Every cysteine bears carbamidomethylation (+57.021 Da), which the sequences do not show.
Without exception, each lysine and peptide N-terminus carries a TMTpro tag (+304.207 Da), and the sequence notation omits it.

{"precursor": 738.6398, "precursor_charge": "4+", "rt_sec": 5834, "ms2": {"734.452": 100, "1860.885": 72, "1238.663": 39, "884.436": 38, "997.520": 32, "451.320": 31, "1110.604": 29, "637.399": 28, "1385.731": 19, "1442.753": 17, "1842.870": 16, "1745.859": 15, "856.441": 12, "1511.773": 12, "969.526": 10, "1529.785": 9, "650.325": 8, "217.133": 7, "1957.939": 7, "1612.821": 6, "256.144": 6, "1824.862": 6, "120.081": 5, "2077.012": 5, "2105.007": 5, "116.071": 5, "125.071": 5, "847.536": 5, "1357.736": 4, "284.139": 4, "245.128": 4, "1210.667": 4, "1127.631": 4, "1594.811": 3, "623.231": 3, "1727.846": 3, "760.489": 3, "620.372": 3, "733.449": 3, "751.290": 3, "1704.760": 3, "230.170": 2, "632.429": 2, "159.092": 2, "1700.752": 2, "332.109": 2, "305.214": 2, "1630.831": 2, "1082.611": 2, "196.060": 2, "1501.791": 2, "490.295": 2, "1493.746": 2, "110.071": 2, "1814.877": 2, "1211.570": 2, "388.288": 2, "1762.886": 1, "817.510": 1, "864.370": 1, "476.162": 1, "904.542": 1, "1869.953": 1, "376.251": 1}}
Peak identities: 451.320 = y1+ +K | 637.399 = y2+ +W | 734.452 = y3+ +P | 847.536 = y4+ +L | 376.251 = b1+ +A | 490.295 = b2+ +N | 650.325 = b3+ +C | 884.436 = b5+ +PH | 997.520 = b6+ +I | 1110.604 = b7+ +I | 1238.663 = b8+ +Q | 1385.731 = b9+ +F | 1442.753 = b10+ +G | 1529.785 = b11+ +S | 1630.831 = b12+ +T | 1745.859 = b13+ +D | 1860.885 = b14+ +D | 1957.939 = b15+ +P | 2105.007 = b16+ +F | 620.372 = y2-NH3+ | 1511.773 = b11-H2O+ | 1612.821 = b12-H2O+ | 1727.846 = b13-H2O+ | 1842.870 = b14-H2O+ | 856.441 = a5+ | 969.526 = a6+ | 1082.611 = a7+ | 1210.667 = a8+ | 1357.736 = a9+ | 1501.791 = a11+ | 2077.012 = a16+ | 217.133 = internal-PF-CO | 245.128 = internal-PF | 256.144 = internal-PW-CO | 284.139 = internal-PW | 332.109 = internal-TDD | 110.071 = imm(H) | 120.081 = imm(F) | 159.092 = imm(W) | 305.214 = tag ion
Likeliest peptide: ANCPHIIQFGSTDDPFLPWK [99%]
Error: +0.1 ppm; Bonds covered: 18 of 19; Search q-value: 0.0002; Source protein: Serine hydrolase RBBP9 (Rbbp9, O88350); Protein's organism: Rattus norvegicus; Order not fixed by the main ion series: P4-H5

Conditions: Sampled organism(s): Rattus norvegicus. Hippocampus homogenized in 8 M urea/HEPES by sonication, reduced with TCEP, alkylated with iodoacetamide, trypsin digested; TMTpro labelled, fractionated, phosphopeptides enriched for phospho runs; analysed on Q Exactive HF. Conditions of this sample: material: hippocampus; time: young adult (8 weeks old at start); tmt mix: ethanol gavage and water gavage rats; fraction: 9. The peptides come from proteins digested with trypsin. The instrument in this experiment was Q Exactive HF.